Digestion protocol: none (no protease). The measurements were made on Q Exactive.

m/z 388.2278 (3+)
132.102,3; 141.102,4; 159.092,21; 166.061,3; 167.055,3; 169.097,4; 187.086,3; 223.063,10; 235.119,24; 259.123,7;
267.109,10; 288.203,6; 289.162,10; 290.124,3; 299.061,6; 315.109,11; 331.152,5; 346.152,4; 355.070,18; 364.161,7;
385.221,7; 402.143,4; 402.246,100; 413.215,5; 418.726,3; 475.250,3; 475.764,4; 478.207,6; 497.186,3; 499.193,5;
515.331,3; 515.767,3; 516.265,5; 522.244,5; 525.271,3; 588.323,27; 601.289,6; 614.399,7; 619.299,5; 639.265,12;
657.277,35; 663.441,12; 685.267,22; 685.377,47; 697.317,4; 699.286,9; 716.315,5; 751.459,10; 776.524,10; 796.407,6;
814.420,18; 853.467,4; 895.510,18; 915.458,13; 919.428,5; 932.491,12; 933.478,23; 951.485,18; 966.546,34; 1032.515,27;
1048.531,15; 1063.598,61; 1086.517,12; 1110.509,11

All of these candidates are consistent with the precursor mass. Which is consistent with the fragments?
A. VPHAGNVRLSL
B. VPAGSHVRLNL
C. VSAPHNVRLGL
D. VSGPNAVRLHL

Answer: B
b and y ions matched: 3 for A, 7 for B, 2 for C and 2 for D.

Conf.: 0.98
Ion assignments:
m/z 132.10: y1
m/z 515.33: y4
m/z 614.40: y5
m/z 751.46: y6
m/z 895.51: y8
m/z 966.55: y9
m/z 1063.60: y10
Likely also present: NPHEPWNRL, 3+, precursor 388.20. Ions: y2 288.20, y3 402.25, b4 478.21, y4 588.32, y5 685.38, y6 814.42, y7 951.49, y8 1048.53